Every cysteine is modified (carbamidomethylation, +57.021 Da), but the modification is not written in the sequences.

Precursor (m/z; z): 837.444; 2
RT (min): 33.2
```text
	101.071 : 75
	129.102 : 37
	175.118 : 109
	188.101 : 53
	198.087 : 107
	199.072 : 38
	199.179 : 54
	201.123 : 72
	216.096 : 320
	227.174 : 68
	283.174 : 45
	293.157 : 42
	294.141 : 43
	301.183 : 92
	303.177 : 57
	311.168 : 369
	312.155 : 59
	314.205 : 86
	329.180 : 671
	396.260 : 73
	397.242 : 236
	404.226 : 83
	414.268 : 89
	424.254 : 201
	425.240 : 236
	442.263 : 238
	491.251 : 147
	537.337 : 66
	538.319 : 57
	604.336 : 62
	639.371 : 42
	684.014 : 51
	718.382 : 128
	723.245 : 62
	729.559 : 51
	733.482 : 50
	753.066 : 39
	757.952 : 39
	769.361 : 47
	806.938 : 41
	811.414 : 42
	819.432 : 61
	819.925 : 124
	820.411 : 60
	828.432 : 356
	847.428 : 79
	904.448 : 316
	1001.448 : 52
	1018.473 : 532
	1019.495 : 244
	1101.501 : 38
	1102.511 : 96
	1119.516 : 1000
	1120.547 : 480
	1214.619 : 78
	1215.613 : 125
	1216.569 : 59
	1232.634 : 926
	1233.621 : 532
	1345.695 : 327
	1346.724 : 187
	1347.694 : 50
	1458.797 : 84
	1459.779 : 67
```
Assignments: 175.118 y1 +R | 303.177 y3 +GA | 404.226 y4 +T | 491.251 y5 +S | 604.336 y6 +L | 718.382 y7 +N | 847.428 y8 +E | 904.448 y9 +G | 1018.473 y10 +N | 1119.516 y11 +T | 1232.634 y12 +L | 1345.695 y13 +I | 1458.797 y14 +L | 216.096 b2 +QS | 329.180 b3 +L | 442.263 b4 +I | 1001.448 y10-NH3 | 1101.501 y11-H2O | 1102.511 y11-NH3 | 1214.619 y12-H2O | 1215.613 y12-NH3 | 198.087 b2-H2O | 199.072 b2-NH3 | 311.168 b3-H2O | 312.155 b3-NH3 | 424.254 b4-H2O | 425.240 b4-NH3 | 537.337 b5-H2O | 538.319 b5-NH3 | 639.371 b6-NH3 | 101.071 a1 | 188.101 a2 | 301.183 a3 | 414.268 a4 | 828.432 precursor-H2O 2+ | 199.179 int LI-CO | 201.123 int SL | 227.174 int LI | 314.205 int SLI
Candidate peptides:
1) QSLILTNGENLSTGAR | near certain
Chemical formula: C69H120N22O26 | Calculated monoisotopic mass: 1672.8744 Da | Intensity explained: 73% | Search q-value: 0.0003 | From protein: N-acetylmuramoyl-L-alanine amidase LytC (lytC, Q02114) | Residues: 270-285 | Protein's organism: Bacillus subtilis | Observed mass: 1672.873 Da | Residues whose order the peaks leave open: Q1-S2, G14-A15

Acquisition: The sample originates from Bacillus subtilis. The study compares the proteome of Bacillus subtilis grown in two biofilm modes, pellicle biofilm and swarming, and the bacterial response to cerium oxide and SiO2 nanoparticles at high and low concentrations in each mode. Shotgun proteomics was used to find differences linked to growth mode, such as sporulation, and to nanoparticle exposure, such as iron homeostasis. Enzyme: trypsin. Measurements were performed with Q Exactive as the instrument.